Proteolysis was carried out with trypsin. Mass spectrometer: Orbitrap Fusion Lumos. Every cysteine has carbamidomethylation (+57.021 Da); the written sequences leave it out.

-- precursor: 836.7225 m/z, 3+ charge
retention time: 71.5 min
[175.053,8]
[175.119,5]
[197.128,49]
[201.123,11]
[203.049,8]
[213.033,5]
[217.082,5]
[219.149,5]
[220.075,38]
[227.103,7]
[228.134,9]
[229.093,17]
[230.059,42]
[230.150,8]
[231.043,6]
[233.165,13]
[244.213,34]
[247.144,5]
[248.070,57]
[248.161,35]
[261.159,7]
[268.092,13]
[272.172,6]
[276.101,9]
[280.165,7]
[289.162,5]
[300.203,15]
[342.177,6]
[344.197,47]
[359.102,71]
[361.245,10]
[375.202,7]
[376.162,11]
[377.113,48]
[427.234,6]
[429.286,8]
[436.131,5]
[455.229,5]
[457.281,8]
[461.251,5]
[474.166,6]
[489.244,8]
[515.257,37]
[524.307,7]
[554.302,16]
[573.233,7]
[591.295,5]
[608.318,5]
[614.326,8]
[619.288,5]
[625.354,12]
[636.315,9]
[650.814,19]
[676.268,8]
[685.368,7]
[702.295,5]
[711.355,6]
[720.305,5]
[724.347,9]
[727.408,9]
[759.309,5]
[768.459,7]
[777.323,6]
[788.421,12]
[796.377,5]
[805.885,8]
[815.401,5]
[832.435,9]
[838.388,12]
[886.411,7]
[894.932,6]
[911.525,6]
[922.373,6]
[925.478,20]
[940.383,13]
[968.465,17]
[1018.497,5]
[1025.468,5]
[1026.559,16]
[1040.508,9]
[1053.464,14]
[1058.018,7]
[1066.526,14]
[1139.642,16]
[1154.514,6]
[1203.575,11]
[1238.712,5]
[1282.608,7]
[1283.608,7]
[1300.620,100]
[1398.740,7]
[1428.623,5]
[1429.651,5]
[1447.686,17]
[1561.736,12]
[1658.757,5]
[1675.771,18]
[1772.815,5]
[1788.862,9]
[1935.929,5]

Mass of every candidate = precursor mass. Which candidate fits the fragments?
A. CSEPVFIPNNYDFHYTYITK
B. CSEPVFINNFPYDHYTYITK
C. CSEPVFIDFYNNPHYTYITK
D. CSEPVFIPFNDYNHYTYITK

Answer: B
Matching b and y ions: 18 for A, 25 for B, 18 for C and 18 for D.

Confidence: very strong
Peak identities:
mz,ion
1300.620,y10
359.102,b3-18
248.070,b2
197.128,internal-PV
377.113,b3
344.197,internal-PVF
230.059,b2-18
220.075,a2
248.161,y2
925.478,y7
650.814,y10^2
1675.771,y13
1447.686,y11
229.093,internal-NN
968.465,y15^2
1066.526,y17^2
233.165,internal-FI-28
625.354,y5
838.388,y13^2
1561.736,y12
788.421,y6
376.162,internal-NNF
1203.575,y9
361.245,y3
228.134,internal-IN
724.347,y11^2
1040.508,y8
1788.862,y14
230.150,y2-18
489.244,internal-FINN
457.281,internal-PVFI
676.268,internal-PYDHY
524.307,y4
1058.018,y17-17^2
573.233,b5
685.368,internal-PVFINN
1283.608,y10-17
227.103,internal-EP
1282.608,y10-18
261.159,internal-FI
886.411,y14-17^2
375.202,internal-FIN
474.166,b4
894.932,y14^2
342.177,internal-INN
777.323,internal-PYDHYT
711.355,y17^3
219.149,internal-VF-28
1658.757,y13-17
702.295,b6-18
217.082,internal-SE
247.144,internal-VF
720.305,b6
1935.929,y15